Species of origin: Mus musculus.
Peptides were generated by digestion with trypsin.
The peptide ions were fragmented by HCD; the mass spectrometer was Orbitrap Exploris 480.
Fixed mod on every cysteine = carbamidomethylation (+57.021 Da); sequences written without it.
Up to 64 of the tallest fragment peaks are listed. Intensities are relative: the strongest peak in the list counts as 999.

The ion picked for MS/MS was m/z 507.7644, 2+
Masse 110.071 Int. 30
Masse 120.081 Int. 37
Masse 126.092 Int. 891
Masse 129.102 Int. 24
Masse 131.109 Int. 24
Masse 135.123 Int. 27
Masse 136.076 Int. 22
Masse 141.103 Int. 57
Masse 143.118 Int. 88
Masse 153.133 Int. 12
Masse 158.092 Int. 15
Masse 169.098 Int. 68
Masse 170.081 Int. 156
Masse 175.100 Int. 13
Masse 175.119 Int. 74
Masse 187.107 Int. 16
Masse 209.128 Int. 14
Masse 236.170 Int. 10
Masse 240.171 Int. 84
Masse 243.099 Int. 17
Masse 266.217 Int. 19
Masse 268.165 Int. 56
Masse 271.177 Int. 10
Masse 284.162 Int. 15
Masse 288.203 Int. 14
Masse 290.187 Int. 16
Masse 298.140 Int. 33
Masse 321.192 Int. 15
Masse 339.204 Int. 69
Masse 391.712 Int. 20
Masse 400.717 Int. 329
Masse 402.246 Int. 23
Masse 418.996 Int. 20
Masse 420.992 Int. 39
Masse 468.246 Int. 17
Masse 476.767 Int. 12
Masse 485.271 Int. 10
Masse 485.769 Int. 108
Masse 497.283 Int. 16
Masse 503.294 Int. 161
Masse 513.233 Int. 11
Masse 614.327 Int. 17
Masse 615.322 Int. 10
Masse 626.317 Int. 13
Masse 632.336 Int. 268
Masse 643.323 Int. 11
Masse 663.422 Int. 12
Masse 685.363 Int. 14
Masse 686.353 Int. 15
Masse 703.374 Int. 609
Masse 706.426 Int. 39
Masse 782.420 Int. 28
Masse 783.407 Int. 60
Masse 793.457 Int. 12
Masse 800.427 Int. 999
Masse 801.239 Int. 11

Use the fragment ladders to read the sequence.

Charge 2+ and m/z 507.7644 put the neutral mass of the precursor at 1013.514 Da.

With water plus a proton (19.018) as the starting point, the y ladder from the C-terminus reads:
y1 175.119: +156.101 = R
y2 288.203: +113.084 = L/I
y3 402.246: +114.043 = N
y4 503.294: +101.048 = T
y5 632.336: +129.042 = E
y6 703.374: +71.038 = A
y7 800.427: +97.053 = P
Last y ion to whole peptide (MH+): 214.09 = a gap (could be D + V, in either order)

So far the sequence reads <gap 214.09>PAETNLR, with masses in place of the unread parts. L is written for L/I.

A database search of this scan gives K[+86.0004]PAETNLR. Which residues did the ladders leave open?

The gap of 214.09 is K[+86.0004], calculated 214.095.
The whole peptide comes to 1013.514 Da, against 1013.514 measured.

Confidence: 0.99
Matched peaks:
141.103: PA-CO internal
158.092: y1-NH3
169.098: PA internal
175.119: y1
187.107: a1
271.177: y2-NH3
284.162: a2
288.203: y2
298.140: b5-H2O^2
391.712: y7-H2O^2
400.717: y7^2
402.246: y3
503.294: y4
513.233: PAETN internal
614.327: y5-H2O
626.317: PAETNL internal
632.336: y5
685.363: y6-H2O
686.353: y6-NH3
703.374: y6
782.420: y7-H2O
783.407: y7-NH3
800.427: y7